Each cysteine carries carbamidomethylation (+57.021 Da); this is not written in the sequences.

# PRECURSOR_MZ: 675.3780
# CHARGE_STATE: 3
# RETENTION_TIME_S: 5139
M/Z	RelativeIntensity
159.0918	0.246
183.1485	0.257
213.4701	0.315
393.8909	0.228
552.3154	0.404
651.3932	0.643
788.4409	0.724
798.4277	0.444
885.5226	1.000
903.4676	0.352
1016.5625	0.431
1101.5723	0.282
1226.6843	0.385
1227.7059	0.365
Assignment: KAEQLEVPILDHVYITR
P(correct): 0.90
Calculated mass: 2023.1102 Da
Share of listed intensity explained: 56%
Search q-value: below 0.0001
Neutral mass: 2023.112 Da
Fragment ions: 552.3154: y4, 651.3932: y5, 788.4409: y6, 903.4676: y7, 1016.5625: y8, 1226.6843: y10, 798.4277: b7

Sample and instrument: The biological source of the sample is Microbacterium sp. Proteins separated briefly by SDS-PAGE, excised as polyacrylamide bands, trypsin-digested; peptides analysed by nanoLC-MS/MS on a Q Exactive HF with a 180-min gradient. Sample conditions: strain: Viu2A. Proteins were subjected to digestion with trypsin. Instrument: Q Exactive HF.